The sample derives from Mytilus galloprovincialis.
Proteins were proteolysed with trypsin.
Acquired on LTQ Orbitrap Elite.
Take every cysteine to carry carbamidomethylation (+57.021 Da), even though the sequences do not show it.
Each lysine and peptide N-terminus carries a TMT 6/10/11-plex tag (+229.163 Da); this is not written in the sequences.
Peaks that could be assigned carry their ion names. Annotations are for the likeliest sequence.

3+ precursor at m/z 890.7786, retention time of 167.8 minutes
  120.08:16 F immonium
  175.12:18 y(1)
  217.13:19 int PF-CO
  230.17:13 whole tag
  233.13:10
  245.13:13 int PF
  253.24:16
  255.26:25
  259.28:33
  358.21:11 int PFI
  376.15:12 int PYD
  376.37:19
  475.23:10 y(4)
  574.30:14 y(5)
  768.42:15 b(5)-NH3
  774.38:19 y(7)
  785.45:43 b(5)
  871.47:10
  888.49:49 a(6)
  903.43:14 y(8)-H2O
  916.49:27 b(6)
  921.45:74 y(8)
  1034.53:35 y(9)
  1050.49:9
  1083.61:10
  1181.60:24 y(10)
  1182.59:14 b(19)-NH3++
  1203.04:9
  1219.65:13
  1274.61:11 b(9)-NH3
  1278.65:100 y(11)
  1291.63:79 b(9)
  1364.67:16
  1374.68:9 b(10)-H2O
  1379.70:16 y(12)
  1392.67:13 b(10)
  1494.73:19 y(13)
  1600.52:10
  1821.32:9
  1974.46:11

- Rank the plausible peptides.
  * RGEVNMPYDTPFIFAEVNADR (confidence 0.99)

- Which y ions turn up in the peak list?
  y1, y4, y5, y7, y8, y9, y10, y11, y12 and y13.